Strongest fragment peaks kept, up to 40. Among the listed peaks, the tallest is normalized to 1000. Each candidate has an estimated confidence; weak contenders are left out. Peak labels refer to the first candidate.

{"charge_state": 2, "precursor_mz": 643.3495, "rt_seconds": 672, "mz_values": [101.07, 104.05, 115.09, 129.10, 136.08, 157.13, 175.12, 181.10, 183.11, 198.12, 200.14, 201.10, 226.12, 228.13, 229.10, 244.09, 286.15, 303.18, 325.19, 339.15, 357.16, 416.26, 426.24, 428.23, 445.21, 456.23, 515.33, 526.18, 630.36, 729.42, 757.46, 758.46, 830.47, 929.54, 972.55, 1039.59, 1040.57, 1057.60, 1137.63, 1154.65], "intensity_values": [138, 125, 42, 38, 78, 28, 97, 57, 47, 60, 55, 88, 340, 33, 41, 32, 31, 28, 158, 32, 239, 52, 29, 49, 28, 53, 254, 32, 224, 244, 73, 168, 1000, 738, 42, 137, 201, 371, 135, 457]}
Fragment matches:
y_1 +R 175.12
y_2 +Q 303.18
y_3 +L 416.26
y_4 +V 515.33
y_5 +D 630.36
y_6 +V 729.42
y_7 +T 830.47
y_8 +V 929.54
y_9 +Q 1057.60
y_10 +P 1154.65
b_2 +MP 229.10
b_3 +Q 357.16
b_4 +V 456.23
y_2-NH3 286.15
y_9-H2O 1039.59
y_9-NH3 1040.57
y_10-NH3 1137.63
b_3-H2O 339.15
a_2 201.10
internal-PQ-CO 198.12
internal-QV-CO 200.14
internal-PQ 226.12
internal-QV 228.13
internal-PQV 325.19
internal-PQVT 426.24
imm. Q 101.07
imm. M 104.05
Likeliest peptide: MPQVTVDVLQR, 99%
Modifications: none
Precursor mass error: -1.2 ppm
Intensity explained: 88%
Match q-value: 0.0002
Order not fixed by the main ion series: none

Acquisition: The digest was prepared with trypsin. Mass spectrometer: Orbitrap Fusion Lumos.